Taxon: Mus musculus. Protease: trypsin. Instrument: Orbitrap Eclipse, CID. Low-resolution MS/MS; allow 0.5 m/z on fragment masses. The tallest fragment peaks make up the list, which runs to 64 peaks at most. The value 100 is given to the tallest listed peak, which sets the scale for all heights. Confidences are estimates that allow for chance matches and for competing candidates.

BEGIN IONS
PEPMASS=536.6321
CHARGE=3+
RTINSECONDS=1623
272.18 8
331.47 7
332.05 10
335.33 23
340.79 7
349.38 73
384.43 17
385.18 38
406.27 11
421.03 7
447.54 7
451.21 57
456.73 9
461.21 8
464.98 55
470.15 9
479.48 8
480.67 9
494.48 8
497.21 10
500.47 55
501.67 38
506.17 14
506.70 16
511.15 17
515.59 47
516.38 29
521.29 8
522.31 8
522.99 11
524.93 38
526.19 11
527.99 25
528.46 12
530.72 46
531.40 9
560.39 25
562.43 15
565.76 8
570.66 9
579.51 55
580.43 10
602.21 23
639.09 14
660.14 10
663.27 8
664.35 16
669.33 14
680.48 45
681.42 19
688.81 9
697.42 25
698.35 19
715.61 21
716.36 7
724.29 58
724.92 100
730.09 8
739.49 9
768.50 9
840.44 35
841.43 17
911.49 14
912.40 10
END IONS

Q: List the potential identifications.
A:
1. [TMTpro]-TPGHAC[Carbamidomethyl]TQK[TMTpro] [99%]

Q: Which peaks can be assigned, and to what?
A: y1 (451.21), y3 (680.48), y4 (840.44), y4^2+ (421.03), y5 (911.49), y6^2+ (524.93), b1 (406.27), b3 (560.39), b4 (697.42), b4^2+ (349.38), b5 (768.50), b5^2+ (385.18), b6^2+ (464.98), b7^2+ (515.59), y2-NH3 (562.43), b8^2+ or y2 (579.51), parent-H2O^3+ (530.72), y3 iso1 (681.42), y4 iso1 (841.43), y5 iso1 (912.40)

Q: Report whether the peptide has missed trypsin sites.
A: None.

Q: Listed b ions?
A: b1, b3, b4, b5, b6 and b7.

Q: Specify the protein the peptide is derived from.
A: Fructose-bisphosphate aldolase A (Aldoa, P05064), residues 235 to 243; number of other genes with the same peptide: 1.